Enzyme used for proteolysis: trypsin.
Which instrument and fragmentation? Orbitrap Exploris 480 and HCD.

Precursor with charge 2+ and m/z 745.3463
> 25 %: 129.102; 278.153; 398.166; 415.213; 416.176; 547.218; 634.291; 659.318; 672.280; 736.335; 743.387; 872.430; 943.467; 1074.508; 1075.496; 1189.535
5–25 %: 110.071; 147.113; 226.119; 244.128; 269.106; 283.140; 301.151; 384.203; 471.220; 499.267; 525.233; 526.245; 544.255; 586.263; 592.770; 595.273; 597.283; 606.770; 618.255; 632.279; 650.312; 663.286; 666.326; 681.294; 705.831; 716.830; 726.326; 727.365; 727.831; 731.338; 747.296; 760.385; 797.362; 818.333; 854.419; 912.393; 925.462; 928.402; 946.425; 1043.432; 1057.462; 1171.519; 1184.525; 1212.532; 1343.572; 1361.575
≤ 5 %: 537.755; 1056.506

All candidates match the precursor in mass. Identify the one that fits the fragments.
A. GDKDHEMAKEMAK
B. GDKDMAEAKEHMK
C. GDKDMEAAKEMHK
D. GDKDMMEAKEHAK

GDKDMAEAKEHMK (B).

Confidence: 99%
Peak labels:
* 110.071 = imm H
* 129.102 = y1-H2O
* 147.113 = y1
* 244.128 = int DK
* 269.106 = int HM
* 278.153 = y2
* 283.140 = b3-H2O
* 301.151 = b3
* 398.166 = b4-H2O
* 415.213 = y3
* 416.176 = b4
* 526.245 = y4-H2O
* 537.755 = y9++
* 544.255 = y4
* 547.218 = b5
* 586.263 = y10-H2O++
* 595.273 = y10++
* 606.770 = b11++
* 618.255 = b6
* 650.312 = y11-H2O++
* 659.318 = y11++
* 663.286 = b12-H2O++
* 716.830 = y12++
* 736.335 = p-H2O++
* 743.387 = y6
* 747.296 = b7
* 818.333 = b8
* 854.419 = y7-H2O
* 872.430 = y7
* 925.462 = y8-H2O
* 943.467 = y8
* 946.425 = b9
* 1056.506 = y9-H2O
* 1057.462 = b10-H2O
* 1074.508 = y9
* 1171.519 = y10-H2O
* 1189.535 = y10
* 1212.532 = b11
* 1343.572 = b12